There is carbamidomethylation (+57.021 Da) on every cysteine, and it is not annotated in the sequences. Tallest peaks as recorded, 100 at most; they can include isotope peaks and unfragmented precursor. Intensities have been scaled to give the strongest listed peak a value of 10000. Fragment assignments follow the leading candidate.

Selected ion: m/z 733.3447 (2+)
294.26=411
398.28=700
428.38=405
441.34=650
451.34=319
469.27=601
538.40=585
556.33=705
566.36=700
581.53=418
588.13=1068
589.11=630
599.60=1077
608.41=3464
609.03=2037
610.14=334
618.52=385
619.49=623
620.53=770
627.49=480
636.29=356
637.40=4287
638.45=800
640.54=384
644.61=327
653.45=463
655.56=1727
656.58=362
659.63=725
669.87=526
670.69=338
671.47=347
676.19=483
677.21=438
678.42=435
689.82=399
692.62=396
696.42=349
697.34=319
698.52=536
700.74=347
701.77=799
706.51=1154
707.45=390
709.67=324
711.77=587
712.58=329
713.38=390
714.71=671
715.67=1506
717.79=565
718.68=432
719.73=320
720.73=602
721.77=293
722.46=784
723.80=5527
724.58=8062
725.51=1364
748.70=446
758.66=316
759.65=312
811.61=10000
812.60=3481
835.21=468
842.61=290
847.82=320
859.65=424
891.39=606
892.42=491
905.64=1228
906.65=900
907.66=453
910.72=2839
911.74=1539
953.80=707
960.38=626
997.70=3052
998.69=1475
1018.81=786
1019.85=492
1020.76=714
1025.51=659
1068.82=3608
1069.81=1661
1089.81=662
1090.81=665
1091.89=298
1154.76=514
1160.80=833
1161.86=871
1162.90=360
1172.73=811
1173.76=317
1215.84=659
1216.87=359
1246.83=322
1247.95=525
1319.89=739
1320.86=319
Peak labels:
b3: 398.28
b4-18: 451.34
b4: 469.27
b5-18: 538.40
b5: 556.33
y10-18^2: 599.60
y10^2: 608.41
y4: 627.49
b6-18: 637.40
b6-18 isotope: 638.45
b6: 655.56
b6 isotope: 656.58
y5-18: 706.51
y5-18 isotope: 707.45
y6: 811.61
y6 isotope: 812.60
y7: 910.72
y7 isotope: 911.74
y8: 997.70
y8 isotope: 998.69
y9: 1068.82
y9 isotope: 1069.81
b10-18: 1154.76
b10: 1172.73
b10 isotope: 1173.76
y10: 1215.84
y10 isotope: 1216.87
b11: 1319.89
b11 isotope: 1320.86
Putative peptide: SYM[+15.9949]ASVSPWFFK (confident)
Chemical formula: C71H96N14O18S | Monoisotopic mass: 1464.6748 Da | Precursor error: +0.1 ppm | Cleavages seen: 8 of 11 | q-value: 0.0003

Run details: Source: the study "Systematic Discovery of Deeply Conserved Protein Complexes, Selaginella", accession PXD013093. Organism(s): Selaginella moellendorffii. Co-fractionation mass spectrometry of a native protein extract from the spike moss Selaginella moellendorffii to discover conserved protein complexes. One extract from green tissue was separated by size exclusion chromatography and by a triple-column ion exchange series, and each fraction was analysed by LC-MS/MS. Proteins were proteolysed with trypsin. The measurements were made on Orbitrap Fusion Lumos. MS2 resolution: low (0.5 m/z tolerance).